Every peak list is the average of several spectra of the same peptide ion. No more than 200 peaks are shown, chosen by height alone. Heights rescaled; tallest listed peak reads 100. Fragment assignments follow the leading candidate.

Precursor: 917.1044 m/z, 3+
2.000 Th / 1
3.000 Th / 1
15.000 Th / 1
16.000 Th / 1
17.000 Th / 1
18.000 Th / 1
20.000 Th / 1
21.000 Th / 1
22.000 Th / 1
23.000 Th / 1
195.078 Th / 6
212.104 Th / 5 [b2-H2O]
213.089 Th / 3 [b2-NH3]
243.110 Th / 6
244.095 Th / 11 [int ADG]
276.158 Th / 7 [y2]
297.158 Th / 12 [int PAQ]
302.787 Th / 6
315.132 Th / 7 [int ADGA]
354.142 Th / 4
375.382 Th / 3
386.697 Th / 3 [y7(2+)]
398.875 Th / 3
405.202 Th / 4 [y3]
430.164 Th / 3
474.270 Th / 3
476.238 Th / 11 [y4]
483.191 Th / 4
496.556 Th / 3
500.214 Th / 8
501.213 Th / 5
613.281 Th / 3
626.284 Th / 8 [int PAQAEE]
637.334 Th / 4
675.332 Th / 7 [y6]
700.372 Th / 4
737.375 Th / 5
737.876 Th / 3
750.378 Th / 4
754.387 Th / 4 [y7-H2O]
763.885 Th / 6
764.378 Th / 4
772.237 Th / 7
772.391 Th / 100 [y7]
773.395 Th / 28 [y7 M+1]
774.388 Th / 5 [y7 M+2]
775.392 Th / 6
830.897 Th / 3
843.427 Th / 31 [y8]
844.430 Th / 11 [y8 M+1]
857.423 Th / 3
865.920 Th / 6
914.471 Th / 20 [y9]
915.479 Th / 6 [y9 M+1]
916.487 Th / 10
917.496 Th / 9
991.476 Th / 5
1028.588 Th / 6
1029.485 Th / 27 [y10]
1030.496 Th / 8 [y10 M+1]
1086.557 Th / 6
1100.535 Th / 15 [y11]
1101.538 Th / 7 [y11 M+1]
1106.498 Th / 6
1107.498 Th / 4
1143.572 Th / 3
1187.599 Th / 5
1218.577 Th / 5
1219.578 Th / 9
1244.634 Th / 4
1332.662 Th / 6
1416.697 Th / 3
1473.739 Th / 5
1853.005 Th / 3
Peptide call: TQTGALIM[Carbamidomethyl]IFDSADGAADAAPAQAEEK (0.70) / [Carbamidomethyl]-TQTGALIMIFDSADGAADAAPAQAEEK (0.10) / something unlisted (0.20)
These differ only in where the modification sits.

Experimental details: This one is from Escherichia coli. Fragmented using HCD.